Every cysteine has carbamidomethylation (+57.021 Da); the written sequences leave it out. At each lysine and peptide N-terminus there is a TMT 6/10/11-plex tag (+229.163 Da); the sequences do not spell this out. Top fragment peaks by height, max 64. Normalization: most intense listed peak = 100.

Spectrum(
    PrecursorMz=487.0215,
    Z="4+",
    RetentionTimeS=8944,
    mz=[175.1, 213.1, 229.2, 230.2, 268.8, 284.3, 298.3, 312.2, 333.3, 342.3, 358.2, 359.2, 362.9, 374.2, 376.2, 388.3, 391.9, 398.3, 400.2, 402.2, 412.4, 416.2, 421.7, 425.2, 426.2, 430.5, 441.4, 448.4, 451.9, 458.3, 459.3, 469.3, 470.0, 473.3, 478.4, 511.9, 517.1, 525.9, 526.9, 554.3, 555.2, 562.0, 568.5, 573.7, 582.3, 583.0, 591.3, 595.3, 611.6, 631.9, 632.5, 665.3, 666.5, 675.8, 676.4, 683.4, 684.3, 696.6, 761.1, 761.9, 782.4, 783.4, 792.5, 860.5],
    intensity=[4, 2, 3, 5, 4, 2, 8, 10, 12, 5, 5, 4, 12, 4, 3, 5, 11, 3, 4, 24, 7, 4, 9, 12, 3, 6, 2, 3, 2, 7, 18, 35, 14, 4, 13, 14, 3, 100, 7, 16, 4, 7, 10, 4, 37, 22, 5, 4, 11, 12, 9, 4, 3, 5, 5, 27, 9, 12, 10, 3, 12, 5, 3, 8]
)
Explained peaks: {"175.1": "y1 +R", "312.2": "y2 +H", "425.2": "y3 +I", "213.1": "y3 2+", "554.3": "y4 +E", "683.4": "y5 +E", "782.4": "y6 +V", "391.9": "y6 2+", "448.4": "y7 2+ +L", "611.6": "y10 2+ +VNL", "675.8": "y11 2+ +E", "458.3": "b2 +VE", "595.3": "b3 +H", "362.9": "b4 2+ +E", "469.3": "b6 2+ +VN", "525.9": "b7 2+ +L", "582.3": "b8 2+ +L", "631.9": "b9 2+ +V", "696.6": "b10 2+ +E", "761.1": "b11 2+ +E", "426.2": "y3 isotope", "555.2": "y4 isotope", "684.3": "y5 isotope", "783.4": "y6 isotope"}
Proposed peptides:
1. VEHEVNLLVEEIHR, 99%
Modified residues: only the fixed ones; Theoretical neutral mass: 1944.0632 Da; Mass error: -3.2 ppm; Intensity explained: 57%; Cleavages seen: 11 of 13; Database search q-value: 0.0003; Precursor neutral mass: 1944.057 Da; Specificity: one end was not made by the enzyme

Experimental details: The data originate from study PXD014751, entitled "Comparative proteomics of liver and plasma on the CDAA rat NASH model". Sample species: Rattus norvegicus. The sample: strain: Han Wistar (RjHan:WI); time: 12 weeks on diet; diet: CDAA and CSAA animals mixed in one TMT plex. Enzymatic digestion was performed using trypsin. MS2 spectra: CID, acquired on Orbitrap Fusion Lumos. Low-resolution MS/MS; allow 0.5 m/z on fragment masses.